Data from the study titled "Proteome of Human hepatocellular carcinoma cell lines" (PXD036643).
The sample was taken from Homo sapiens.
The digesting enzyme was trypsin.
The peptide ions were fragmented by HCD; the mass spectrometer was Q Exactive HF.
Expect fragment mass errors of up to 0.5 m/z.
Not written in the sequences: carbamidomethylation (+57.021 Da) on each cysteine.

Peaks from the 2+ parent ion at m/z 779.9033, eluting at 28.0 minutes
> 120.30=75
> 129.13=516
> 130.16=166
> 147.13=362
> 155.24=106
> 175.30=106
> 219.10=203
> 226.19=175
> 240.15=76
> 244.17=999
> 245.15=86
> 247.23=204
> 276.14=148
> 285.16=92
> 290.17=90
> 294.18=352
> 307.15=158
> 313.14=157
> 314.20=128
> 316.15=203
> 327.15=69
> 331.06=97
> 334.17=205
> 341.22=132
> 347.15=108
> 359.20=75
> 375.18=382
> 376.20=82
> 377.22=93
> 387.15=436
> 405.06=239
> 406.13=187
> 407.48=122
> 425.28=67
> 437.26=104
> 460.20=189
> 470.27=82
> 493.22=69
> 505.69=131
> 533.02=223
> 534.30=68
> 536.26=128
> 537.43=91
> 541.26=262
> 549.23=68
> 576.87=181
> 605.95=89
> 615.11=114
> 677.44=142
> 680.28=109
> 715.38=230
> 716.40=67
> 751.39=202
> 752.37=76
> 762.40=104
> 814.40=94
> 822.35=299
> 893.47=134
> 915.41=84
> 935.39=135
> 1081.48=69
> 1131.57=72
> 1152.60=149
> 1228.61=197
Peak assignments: 120.30: imm F, 129.13: y1-18, 147.13: y1, 276.14: y2-18, 294.18: y2, 313.14: b3-18, 331.06: b3, 460.20: y4-18, 549.23: y5, 615.11: y12^2, 677.44: y7, 814.40: y8, 915.41: y9, 1081.48: b11, 1131.57: y11, 1152.60: b12, 1228.61: y12
Best hit: KMAPSETHGAAAIFK
ID confidence: 99%
Alternative assignments: -
Formula: C69H111N19O20S
Theoretical neutral mass: 1557.7973 Da
Matched intensity: 27%
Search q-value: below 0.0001
Residues whose order the peaks leave open: K1-A3, S5-E6, G9-A10